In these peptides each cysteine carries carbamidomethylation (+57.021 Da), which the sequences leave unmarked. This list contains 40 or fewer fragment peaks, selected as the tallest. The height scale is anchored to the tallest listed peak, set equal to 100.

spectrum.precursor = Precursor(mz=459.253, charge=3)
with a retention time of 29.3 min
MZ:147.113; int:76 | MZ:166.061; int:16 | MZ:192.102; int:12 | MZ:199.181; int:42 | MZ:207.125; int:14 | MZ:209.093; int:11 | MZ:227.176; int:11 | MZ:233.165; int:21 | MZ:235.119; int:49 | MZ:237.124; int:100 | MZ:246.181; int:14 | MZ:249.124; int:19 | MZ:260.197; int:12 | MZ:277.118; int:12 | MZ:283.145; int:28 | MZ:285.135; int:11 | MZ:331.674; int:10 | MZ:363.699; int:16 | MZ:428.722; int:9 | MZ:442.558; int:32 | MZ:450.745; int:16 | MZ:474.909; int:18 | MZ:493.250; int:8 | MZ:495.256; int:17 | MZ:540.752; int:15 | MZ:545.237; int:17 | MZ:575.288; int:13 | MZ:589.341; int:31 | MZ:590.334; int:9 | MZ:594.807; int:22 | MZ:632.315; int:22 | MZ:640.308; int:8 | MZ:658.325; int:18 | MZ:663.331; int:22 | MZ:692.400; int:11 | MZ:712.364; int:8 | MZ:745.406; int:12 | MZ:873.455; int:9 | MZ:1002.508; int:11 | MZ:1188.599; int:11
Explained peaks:
147.113,y1
199.181,a2
227.176,b2
428.722,y7-NH3++
493.250,int. QIHN
495.256,y4
575.288,y9++
632.315,y5
745.406,y6
873.455,y7
1002.508,y8
Call: ILFEQIHNFSK 0.99
Mods: none; Chemical formula: C65H98N16O17; Calculated mass: 1374.7296 Da; Bonds covered: 7 of 10; Neutral mass: 1374.737 Da; Residues the ladder does not order: N8-S10

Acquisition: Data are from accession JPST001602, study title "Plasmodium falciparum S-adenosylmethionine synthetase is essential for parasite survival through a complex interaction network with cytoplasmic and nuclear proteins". Conditions of this sample: organism: Plasmodium falciparum; strain: NF54; extract: streptavidin pull-down of biotinylated proteins; method: nanoLC-MS/MS Orbitrap Exploris 480 DDA positive mode. Proteins were proteolysed with trypsin. Acquired with HCD fragmentation.